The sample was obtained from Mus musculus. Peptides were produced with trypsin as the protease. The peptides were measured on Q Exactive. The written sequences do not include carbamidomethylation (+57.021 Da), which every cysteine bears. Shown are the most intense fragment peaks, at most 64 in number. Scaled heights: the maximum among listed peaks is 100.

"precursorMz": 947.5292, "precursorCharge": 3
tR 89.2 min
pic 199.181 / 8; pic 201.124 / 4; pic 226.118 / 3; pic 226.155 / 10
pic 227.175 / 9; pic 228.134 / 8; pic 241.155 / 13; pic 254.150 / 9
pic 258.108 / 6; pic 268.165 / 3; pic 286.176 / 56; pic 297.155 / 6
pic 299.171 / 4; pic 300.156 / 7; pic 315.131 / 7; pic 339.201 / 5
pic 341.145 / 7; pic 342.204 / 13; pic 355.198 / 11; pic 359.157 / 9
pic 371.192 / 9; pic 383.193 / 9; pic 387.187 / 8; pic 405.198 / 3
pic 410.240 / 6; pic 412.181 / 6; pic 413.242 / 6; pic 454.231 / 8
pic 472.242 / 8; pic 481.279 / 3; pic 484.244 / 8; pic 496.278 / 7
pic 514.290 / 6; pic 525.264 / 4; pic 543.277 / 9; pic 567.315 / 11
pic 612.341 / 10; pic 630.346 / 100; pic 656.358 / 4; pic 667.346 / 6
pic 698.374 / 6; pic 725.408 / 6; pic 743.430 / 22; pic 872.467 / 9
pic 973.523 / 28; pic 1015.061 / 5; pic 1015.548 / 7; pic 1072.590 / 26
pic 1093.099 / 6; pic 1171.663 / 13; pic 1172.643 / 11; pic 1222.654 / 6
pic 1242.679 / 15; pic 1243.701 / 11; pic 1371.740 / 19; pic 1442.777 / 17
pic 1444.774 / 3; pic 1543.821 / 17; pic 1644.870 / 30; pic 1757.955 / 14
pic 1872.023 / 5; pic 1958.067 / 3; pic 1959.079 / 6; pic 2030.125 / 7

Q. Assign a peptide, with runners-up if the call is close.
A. TALLDAAGVASLLTTAEAVVTEIPKEEK, probability 0.99

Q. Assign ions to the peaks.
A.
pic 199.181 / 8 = int. LL-28; pic 201.124 / 4 = int. SL; pic 226.118 / 3 = none; pic 226.155 / 10 = int. PK
pic 227.175 / 9 = int. LL; pic 228.134 / 8 = int. AGV; pic 241.155 / 13 = none; pic 254.150 / 9 = none
pic 258.108 / 6 = int. DAA; pic 268.165 / 3 = b(3)-18; pic 286.176 / 56 = b(3); pic 297.155 / 6 = none
pic 299.171 / 4 = int. AAGV; pic 300.156 / 7 = int. LDA; pic 315.131 / 7 = int. DAAG; pic 339.201 / 5 = none
pic 341.145 / 7 = none; pic 342.204 / 13 = int. LLD; pic 355.198 / 11 = int. PKE; pic 359.157 / 9 = none
pic 371.192 / 9 = int. LDAA; pic 383.193 / 9 = none; pic 387.187 / 8 = y(3)-18; pic 405.198 / 3 = y(3)
pic 410.240 / 6 = none; pic 412.181 / 6 = none; pic 413.242 / 6 = int. ALLD; pic 454.231 / 8 = none
pic 472.242 / 8 = none; pic 481.279 / 3 = none; pic 484.244 / 8 = int. PKEE; pic 496.278 / 7 = b(5)-18
pic 514.290 / 6 = b(5); pic 525.264 / 4 = none; pic 543.277 / 9 = none; pic 567.315 / 11 = b(6)-18
pic 612.341 / 10 = y(5)-18; pic 630.346 / 100 = y(5); pic 656.358 / 4 = b(7); pic 667.346 / 6 = none
pic 698.374 / 6 = none; pic 725.408 / 6 = none; pic 743.430 / 22 = y(6); pic 872.467 / 9 = y(7)
pic 973.523 / 28 = y(8); pic 1015.061 / 5 = y(19)^2; pic 1015.548 / 7 = none; pic 1072.590 / 26 = y(9)
pic 1093.099 / 6 = y(21)^2; pic 1171.663 / 13 = y(10); pic 1172.643 / 11 = none; pic 1222.654 / 6 = none
pic 1242.679 / 15 = y(11); pic 1243.701 / 11 = none; pic 1371.740 / 19 = y(12); pic 1442.777 / 17 = y(13)
pic 1444.774 / 3 = none; pic 1543.821 / 17 = y(14); pic 1644.870 / 30 = y(15); pic 1757.955 / 14 = y(16)
pic 1872.023 / 5 = none; pic 1958.067 / 3 = y(18); pic 1959.079 / 6 = y(18)+i; pic 2030.125 / 7 = none

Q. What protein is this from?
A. 60 kDa heat shock protein, mitochondrial (Hspd1, P63038), residues 527 to 554.

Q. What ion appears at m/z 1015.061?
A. The peak at m/z 1015.061 is assigned to y(19)^2, which represents the last 19 residues (ASLLTTAEAVVTEIPKEEK), charge 2+.